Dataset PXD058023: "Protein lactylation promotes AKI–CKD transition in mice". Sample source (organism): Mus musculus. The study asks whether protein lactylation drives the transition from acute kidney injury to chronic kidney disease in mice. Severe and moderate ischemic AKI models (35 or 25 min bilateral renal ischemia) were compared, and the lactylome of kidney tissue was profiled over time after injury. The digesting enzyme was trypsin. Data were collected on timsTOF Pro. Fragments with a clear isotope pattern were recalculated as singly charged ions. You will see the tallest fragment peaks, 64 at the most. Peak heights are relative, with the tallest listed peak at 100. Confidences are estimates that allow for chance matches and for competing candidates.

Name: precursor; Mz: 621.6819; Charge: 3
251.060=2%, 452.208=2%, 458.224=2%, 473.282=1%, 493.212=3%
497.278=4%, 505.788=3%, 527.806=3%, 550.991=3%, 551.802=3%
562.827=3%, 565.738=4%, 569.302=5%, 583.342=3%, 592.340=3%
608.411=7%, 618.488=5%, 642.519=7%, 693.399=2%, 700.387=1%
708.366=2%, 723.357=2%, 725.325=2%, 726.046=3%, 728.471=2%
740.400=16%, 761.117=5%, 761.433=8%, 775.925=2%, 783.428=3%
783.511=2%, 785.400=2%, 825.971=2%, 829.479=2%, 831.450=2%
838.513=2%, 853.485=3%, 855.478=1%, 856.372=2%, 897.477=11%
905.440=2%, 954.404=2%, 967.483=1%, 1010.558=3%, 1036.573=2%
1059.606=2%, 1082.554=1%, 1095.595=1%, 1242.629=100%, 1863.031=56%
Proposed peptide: DVKPSNVLINK(+86.04)EGHVK (about even)
Observed mass: 1862.024 Da
Peak identities:
prec: 1863.03
b7: 740.40
y7: 897.48
y5: 569.30
y8-NH3 2+: 497.28
b8: 853.49
y15 3+: 583.34
y8 2+: 505.79
y8: 1010.56
y6: 783.43
b7-NH3: 723.36